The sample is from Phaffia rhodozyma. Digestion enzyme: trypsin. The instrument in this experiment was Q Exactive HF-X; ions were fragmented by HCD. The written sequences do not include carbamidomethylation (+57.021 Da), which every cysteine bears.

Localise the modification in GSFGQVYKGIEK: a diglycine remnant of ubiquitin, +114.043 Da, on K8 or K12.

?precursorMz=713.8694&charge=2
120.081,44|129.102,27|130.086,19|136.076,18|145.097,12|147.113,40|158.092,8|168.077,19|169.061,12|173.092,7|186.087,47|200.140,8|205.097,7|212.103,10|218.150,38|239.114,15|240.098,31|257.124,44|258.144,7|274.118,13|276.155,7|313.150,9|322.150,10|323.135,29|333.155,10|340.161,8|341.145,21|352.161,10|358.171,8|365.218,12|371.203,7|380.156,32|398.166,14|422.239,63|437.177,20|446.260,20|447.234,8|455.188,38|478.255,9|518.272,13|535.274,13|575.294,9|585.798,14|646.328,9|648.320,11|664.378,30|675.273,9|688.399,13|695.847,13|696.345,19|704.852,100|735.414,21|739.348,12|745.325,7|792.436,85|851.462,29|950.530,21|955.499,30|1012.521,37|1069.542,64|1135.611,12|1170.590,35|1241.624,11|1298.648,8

The peptide is GSFGQVYK(gg)GIEK; the site is K8. Looking at y1 at 147.113, y2 at 276.155 and y4 at 446.260, the match is with K8, not with K12.

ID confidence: 0.99
Fragment annotation: 120.081 [imm(F)] | 129.102 [y1-H2O] | 130.086 [y1-NH3] | 136.076 [imm(Y)] | 147.113 [y1] | 258.144 [y2-H2O] | 274.118 [b3-H2O] | 276.155 [y2] | 333.155 [internal-FGQ] | 446.260 [y4] | 688.399 [y5] | 739.348 [b7] | 851.462 [y6] | 950.530 [y7] | 1135.611 [y9]